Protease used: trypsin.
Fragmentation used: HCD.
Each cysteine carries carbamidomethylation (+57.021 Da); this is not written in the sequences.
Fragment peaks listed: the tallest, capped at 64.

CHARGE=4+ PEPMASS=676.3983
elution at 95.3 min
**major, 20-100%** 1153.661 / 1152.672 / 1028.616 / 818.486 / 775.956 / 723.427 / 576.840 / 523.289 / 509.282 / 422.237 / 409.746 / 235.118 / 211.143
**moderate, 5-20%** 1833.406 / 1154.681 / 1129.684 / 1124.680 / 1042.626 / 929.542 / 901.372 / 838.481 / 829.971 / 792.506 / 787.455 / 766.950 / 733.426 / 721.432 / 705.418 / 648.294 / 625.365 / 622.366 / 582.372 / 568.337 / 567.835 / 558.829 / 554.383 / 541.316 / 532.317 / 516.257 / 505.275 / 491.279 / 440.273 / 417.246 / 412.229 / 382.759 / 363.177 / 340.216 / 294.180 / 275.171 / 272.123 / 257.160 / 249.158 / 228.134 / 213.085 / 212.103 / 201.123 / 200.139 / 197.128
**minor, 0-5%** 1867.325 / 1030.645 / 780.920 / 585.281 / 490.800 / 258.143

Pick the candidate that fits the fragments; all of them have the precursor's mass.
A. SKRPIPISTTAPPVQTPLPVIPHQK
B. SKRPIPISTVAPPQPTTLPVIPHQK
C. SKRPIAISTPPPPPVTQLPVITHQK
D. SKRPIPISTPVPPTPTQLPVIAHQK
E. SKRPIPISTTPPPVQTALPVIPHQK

Which one? A, SKRPIPISTTAPPVQTPLPVIPHQK. b and y ions matched: 21 for A, 12 for B, 4 for C, 8 for D and 13 for E.

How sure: firm, 99%
Fragment ions: 275.171 (y2+); 412.229 (y3+); 509.282 (y4+); 622.366 (y5+); 721.432 (y6+); 818.486 (y7+); 409.746 (y7++); 1028.616 (y9+); 775.956 (y14++); 582.372 (b5+); 340.216 (b6++); 792.506 (b7+); 440.273 (b8++); 490.800 (b9++); 541.316 (b10++); 1152.672 (b11+); 576.840 (b11++); 625.365 (b12++); 417.246 (b12+++); 723.427 (b14++); 787.455 (b15++); 257.160 (y2-H2O+); 258.143 (y2-NH3+); 766.950 (y14-H2O++); 532.317 (b10-H2O++); 567.835 (b11-H2O++); 1124.680 (a11+); 197.128 (internal-PV); 200.139 (internal-VQ-CO); 201.123 (internal-IS); 211.143 (internal-PI); 228.134 (internal-VQ); 235.118 (internal-PH); 294.180 (internal-PPV); 363.177 (internal-PHQ); 422.237 (internal-PPVQ); 523.289 (internal-PPVQT); 568.337 (b11-H2O++ isotope)